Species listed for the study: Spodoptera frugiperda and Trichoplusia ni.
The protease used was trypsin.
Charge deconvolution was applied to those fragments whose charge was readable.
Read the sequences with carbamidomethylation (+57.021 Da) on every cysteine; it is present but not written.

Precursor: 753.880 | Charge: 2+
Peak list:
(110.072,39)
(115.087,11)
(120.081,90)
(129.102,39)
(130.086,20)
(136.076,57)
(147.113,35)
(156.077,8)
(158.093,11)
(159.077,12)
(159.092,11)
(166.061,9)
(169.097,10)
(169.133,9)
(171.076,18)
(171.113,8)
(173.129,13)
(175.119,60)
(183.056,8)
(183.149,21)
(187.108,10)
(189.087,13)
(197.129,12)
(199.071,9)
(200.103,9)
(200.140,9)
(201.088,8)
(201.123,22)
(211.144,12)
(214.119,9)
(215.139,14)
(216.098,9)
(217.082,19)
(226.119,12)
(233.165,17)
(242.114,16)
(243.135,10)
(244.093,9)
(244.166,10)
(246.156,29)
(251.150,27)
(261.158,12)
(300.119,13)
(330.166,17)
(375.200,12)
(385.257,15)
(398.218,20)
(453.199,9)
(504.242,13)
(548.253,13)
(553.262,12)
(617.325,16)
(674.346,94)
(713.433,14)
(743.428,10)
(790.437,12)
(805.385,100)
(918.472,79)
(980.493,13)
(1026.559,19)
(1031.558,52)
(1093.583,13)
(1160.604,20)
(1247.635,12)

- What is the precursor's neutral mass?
  Multiplying (m/z − 1.00728) by 2 gives a neutral mass of 1505.745 Da.

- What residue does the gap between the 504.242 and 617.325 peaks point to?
  Taking the difference yields 113.083, in agreement with leucine or isoleucine (L/I), residue mass 113.084.

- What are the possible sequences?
  ASTSELLMGLEEAR [99%]

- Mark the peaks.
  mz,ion
158.093,y1-17
159.077,b2
175.119,y1
242.114,b3-18
246.156,y2
330.166,int SEL
375.200,y3
504.242,y4
617.325,y5
674.346,y6
805.385,y7
918.472,y8
1031.558,y9
1160.604,y10
1247.635,y11

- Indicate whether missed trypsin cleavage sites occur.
  None.

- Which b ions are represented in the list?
  b2.

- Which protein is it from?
  Uncharacterized protein LOC118264341 (LOC118264341, A0A9R0E8C0, Spodoptera frugiperda), residues 232 to 245; it is shared, with other genes numbering 1.